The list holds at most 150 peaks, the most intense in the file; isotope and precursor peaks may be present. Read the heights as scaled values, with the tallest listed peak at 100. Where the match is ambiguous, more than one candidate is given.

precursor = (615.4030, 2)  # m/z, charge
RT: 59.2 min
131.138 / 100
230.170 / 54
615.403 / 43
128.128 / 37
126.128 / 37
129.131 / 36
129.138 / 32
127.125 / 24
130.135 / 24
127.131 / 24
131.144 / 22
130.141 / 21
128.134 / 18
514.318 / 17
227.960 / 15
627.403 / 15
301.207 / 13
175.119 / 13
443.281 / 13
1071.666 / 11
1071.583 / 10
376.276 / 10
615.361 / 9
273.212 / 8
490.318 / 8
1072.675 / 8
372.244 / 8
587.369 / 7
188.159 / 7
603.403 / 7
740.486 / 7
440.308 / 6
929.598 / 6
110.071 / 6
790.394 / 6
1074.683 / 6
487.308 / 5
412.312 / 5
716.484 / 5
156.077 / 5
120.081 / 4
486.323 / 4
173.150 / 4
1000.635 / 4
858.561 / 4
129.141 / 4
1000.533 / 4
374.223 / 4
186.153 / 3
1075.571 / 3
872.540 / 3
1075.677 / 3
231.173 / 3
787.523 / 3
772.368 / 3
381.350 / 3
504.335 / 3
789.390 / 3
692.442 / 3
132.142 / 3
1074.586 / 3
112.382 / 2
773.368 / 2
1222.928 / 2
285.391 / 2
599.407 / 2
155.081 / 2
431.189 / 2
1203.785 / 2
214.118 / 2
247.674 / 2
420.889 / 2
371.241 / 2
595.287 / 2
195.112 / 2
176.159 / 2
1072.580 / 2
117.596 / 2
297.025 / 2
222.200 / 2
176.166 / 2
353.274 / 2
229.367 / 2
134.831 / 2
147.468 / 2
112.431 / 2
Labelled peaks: 126.128 [reporter ion], 127.125 [reporter ion], 127.131 [reporter ion], 128.128 [reporter ion], 128.134 [reporter ion], 129.131 [reporter ion], 129.138 [reporter ion], 129.141 [reporter ion], 130.135 [reporter ion], 130.141 [reporter ion], 131.138 [reporter ion], 131.144 [reporter ion], 132.142 [reporter ion isotope], 214.118 [internal-AAA], 230.170 [cleaved tag], 231.173 [cleaved tag isotope], 273.212 [a1+], 301.207 [b1+], 372.244 [b2+], 376.276 [y1+], 443.281 [b3+], 486.323 [a4+], 490.318 [y2+], 514.318 [b4+], 599.407 [a5+], 603.403 [y3+], 615.403 [p++], 627.403 [b5+], 716.484 [y4+], 740.486 [b6+], 787.523 [y5+], 858.561 [y6+], 929.598 [y7+]
Best hit: (tmt)-AAAALLNK(tmt)
Estimated probability: 99%
Alternatives: none close
Calculated monoisotopic mass: 1228.7909 Da | Mass error: +0.4 ppm | Matched intensity: 74% | Backbone bonds with an ion: 7 of 7 | Neutral mass: 1228.791 Da | Order not fixed by the main ion series: none

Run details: The sample was taken from Drosophila melanogaster. Sample details: material: embryos; time: 18-24 h after egg laying; extract: anti-HA immunoprecipitation; mixed conditions: BRWD3-HA IP and Oregon-R control IP, 3 replicates each. The sample was digested using trypsin. Acquisition: HCD on Orbitrap Fusion.